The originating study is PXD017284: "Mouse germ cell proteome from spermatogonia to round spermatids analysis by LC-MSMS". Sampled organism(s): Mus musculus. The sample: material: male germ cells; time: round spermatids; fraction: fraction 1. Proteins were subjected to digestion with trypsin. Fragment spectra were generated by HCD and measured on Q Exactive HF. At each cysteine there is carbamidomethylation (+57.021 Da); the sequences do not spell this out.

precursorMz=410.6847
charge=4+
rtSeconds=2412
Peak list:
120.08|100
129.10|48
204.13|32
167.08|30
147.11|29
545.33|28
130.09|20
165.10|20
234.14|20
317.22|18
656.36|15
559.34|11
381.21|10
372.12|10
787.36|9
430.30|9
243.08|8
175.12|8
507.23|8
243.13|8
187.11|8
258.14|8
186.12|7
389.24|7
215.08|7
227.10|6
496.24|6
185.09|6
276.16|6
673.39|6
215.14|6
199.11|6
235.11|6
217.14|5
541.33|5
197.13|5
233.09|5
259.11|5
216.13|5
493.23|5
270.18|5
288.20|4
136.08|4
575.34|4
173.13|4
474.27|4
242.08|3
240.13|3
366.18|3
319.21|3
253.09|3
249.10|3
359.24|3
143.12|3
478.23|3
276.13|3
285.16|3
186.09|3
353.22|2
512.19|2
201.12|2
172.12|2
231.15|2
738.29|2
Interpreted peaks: 120.08 immonium F, 129.10 y1-H2O, 147.11 y1, 130.09 y1-NH3, 234.14 y2, 381.21 y3, 787.36 b6, 507.23 b8 2+, 496.24 y4, 216.13 y2-H2O, 478.23 y4-H2O, 512.19 int. MDQH
Proposed peptides:
#1 KFMDQHPEMDFSK - very high, 99%
Calculated monoisotopic mass: 1638.7170 Da
Precursor mass error: -4.5 ppm
Cleavages seen: 6 of 12
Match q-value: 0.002
Source protein: Nuclear migration protein nudC (Nudc, O35685)
Neutral mass: 1638.710 Da
Residues the ladder does not order: K1-H6, P7-E8